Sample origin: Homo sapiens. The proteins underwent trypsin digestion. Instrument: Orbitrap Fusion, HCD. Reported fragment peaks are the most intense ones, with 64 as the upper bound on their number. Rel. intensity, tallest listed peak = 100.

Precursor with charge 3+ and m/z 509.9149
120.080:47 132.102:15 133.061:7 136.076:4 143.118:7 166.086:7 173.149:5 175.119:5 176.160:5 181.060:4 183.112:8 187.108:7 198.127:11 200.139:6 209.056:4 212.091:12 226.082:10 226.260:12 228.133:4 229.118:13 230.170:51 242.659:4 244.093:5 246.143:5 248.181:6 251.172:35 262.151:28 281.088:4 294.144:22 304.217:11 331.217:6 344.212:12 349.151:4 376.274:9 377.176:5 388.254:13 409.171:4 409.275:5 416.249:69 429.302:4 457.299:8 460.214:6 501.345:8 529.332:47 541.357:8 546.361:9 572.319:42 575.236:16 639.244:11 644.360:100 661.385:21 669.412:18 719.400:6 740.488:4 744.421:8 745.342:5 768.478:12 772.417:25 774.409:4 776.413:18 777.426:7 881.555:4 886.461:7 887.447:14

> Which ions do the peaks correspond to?
175.119 (y1) | 262.151 (y2) | 377.176 (y3) | 639.244 (y5) | 344.212 (b1) | 457.299 (b2) | 572.319 (b3) | 719.400 (b4) | 776.413 (b5) | 460.214 (y4-CH4SO) | 745.342 (y7-CH4SO) | 429.302 (a2) | 120.080 (immonium F) | 230.170 (whole tag)

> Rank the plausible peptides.
1) [TMT6plex]-NLDFGIDM[Oxidation]DSR: firm

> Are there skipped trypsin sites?
Missed sites: 0.

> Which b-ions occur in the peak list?
b1, b2, b3, b4 and b5.